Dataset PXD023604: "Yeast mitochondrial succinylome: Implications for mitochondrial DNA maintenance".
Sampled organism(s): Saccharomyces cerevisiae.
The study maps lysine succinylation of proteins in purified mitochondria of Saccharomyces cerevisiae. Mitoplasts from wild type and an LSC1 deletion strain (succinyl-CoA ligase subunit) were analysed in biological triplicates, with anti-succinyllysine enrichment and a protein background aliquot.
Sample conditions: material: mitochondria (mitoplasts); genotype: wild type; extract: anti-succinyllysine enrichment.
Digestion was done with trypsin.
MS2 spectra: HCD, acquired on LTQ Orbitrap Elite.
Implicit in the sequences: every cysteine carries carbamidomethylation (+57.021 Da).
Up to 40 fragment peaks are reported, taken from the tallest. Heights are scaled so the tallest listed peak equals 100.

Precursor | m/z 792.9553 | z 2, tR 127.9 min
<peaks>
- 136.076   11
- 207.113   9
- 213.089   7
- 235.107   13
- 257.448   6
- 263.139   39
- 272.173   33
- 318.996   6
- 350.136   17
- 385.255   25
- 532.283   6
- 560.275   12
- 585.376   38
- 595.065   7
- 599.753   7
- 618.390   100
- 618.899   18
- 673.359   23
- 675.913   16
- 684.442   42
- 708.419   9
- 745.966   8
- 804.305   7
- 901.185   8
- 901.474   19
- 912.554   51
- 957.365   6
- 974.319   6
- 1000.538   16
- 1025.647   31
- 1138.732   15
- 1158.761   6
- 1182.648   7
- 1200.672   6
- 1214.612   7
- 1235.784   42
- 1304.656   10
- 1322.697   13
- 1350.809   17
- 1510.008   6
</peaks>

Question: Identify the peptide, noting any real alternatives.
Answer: {"YADPLLK[Succinyl]VSIIPR": "99%"}

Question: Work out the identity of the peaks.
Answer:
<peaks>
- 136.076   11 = Imm-Y
- 207.113   9 = a2+
- 213.089   7 = int(DP)
- 235.107   13 = b2+
- 257.448   6 = none
- 263.139   39 = none
- 272.173   33 = y2+
- 318.996   6 = none
- 350.136   17 = b3+
- 385.255   25 = y3+
- 532.283   6 = a5+
- 560.275   12 = b5+
- 585.376   38 = y5+
- 595.065   7 = none
- 599.753   7 = none
- 618.390   100 = y10++
- 618.899   18 = none
- 673.359   23 = b6+
- 675.913   16 = y11++
- 684.442   42 = y6+
- 708.419   9 = none
- 745.966   8 = none
- 804.305   7 = none
- 901.185   8 = none
- 901.474   19 = b7+
- 912.554   51 = y7+
- 957.365   6 = none
- 974.319   6 = none
- 1000.538   16 = b8+
- 1025.647   31 = y8+
- 1138.732   15 = y9+
- 1158.761   6 = none
- 1182.648   7 = b10-H2O+
- 1200.672   6 = b10+
- 1214.612   7 = none
- 1235.784   42 = y10+
- 1304.656   10 = none
- 1322.697   13 = none
- 1350.809   17 = y11+
- 1510.008   6 = none
</peaks>

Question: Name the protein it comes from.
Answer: Mitochondrial inner membrane m-AAA protease component YTA10 (AFG3, P39925), residues 571 to 583; it is shared, with other genes numbering 1.

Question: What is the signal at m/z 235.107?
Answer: The peak at m/z 235.107 is b2+: the first 2 residues (YA), charge 1+.